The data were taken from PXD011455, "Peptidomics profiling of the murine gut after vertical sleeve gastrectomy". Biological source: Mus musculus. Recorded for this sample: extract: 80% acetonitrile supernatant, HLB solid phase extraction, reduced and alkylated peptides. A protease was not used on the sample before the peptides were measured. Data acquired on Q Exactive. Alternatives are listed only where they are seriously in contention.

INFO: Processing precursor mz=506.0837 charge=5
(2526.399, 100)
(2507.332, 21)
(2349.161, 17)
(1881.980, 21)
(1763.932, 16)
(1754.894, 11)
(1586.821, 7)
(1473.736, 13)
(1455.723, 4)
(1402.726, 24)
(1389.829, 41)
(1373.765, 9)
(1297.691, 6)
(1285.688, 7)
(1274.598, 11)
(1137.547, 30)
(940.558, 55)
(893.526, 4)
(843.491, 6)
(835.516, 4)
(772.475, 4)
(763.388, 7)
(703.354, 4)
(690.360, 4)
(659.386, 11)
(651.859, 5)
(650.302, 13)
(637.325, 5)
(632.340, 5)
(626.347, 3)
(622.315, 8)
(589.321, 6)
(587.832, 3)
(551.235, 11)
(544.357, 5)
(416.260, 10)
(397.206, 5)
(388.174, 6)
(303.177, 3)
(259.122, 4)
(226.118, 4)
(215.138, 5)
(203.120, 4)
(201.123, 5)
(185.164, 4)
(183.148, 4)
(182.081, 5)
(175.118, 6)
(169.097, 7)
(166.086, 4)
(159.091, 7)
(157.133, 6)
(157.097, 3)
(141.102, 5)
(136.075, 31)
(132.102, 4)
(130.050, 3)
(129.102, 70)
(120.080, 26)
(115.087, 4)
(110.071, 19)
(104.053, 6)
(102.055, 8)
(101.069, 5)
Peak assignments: 175.118 y1 +R; 303.177 y2 +Q; 416.260 y3 +L; 544.357 y4 +K; 659.386 y5 +D; 772.475 y6 +L; 843.491 y7 +A; 940.558 y8 +P; 1389.829 y12; 388.174 b3 +RAC(cam); 551.235 b4 +Y; 650.302 b5 +V; 763.388 b6 +I; 1137.547 b9 +KMD; 1274.598 b10 +H; 1402.726 b11 +K; 1473.736 b12 +A; 1586.821 b13 +I; 1754.894 b15 +PA; 1455.723 b12-18; 141.102 int PA-28; 169.097 int PA; 397.206 int PALD; 101.069 immonium Q; 104.053 immonium M; 110.071 immonium H; 136.075 immonium Y
Putative IDs:
1. RAC(cam)YVIKMDHKAIPALDKLQR: 99%
Calculated monoisotopic mass: 2525.3723 Da
Intensity explained: 46%
Backbone bonds with an ion: 16 of 20
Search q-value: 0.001
Protein match: Gastrokine-2 (Gkn2, Q9CQS6)